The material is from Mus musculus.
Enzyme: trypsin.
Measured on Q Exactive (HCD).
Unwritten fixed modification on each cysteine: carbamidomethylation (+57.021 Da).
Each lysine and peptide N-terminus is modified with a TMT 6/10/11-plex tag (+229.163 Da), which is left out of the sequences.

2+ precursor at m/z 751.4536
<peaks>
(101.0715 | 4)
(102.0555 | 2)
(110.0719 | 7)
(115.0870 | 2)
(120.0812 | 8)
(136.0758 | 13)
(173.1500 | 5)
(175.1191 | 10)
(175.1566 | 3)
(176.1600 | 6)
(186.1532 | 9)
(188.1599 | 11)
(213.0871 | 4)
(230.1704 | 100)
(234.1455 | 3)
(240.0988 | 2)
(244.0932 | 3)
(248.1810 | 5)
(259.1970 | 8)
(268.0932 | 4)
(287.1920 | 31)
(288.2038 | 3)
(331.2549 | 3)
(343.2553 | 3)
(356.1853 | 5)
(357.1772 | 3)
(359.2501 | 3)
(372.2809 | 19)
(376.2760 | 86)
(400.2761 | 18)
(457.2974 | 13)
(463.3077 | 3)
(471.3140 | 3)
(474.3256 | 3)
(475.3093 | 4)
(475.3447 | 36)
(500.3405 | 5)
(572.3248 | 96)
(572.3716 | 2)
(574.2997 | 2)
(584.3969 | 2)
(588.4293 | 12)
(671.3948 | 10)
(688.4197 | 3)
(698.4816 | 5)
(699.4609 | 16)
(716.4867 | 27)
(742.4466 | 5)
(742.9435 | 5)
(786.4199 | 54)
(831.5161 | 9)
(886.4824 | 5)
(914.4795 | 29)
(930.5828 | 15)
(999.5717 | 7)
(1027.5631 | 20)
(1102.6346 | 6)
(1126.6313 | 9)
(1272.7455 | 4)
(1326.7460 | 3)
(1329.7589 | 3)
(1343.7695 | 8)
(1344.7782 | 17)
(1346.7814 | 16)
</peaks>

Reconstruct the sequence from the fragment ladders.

The 2+ precursor at m/z 751.4536 corresponds to a neutral mass of 1500.893 Da.

y series, reading in from the C-terminus, initial value water plus a proton (19.018):
y1 376.2760: +357.2582 = K(+229.16)
y2 475.3447: +99.0687 = V
y3 588.4293: +113.0846 = L/I
y4 716.4867: +128.0574 = Q
y5 831.5161: +115.0294 = D
y6 930.5828: +99.0667 = V
y8 1102.6346: +172.0518 = a gap (could be D + G, in either order)
Subtracting the last y ion from MH+: 399.27 = a gap (could be A + V, or G + L/I, after taking off the terminal +229.16, in either order)

b series read N-terminus first; origin at a proton (1.007):
b1 287.1920: +286.1847 = G with the terminal +229.16
b2 400.2761: +113.0841 = L/I
b3 457.2974: +57.0213 = G
b4 572.3248: +115.0274 = D
b5 671.3948: +99.0700 = V
b6 786.4199: +115.0251 = D
b7 914.4795: +128.0596 = Q
b8 1027.5631: +113.0836 = L/I
b9 1126.6313: +99.0682 = V
Step from the last b ion to MH+ less water: 357.26 = K(+229.16)

The spectrum is assigned to GLGDVDQLVK, calculated mass 1500.892 Da. The masses do not tell L from I, so that choice is not read from the ladders.

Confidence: very strong, 99%
Fragment matches: imm(Q) at 101.0715; cleaved tag at 230.1704; int DQ at 244.0932; a1 at 259.1970; b1 at 287.1920; int DQL at 357.1772; y1-NH3 at 359.2501; a2 at 372.2809; y1 at 376.2760; b2 at 400.2761; b3 at 457.2974; y2 at 475.3447; b4 at 572.3248; y3 at 588.4293; b5 at 671.3948; y4-H2O at 698.4816; y4-NH3 at 699.4609; y4 at 716.4867; parent-H2O^2 at 742.4466; parent-NH3^2 at 742.9435; b6 at 786.4199; y5 at 831.5161; a7 at 886.4824; b7 at 914.4795; y6 at 930.5828; a8 at 999.5717; b8 at 1027.5631; y8 at 1102.6346; b9 at 1126.6313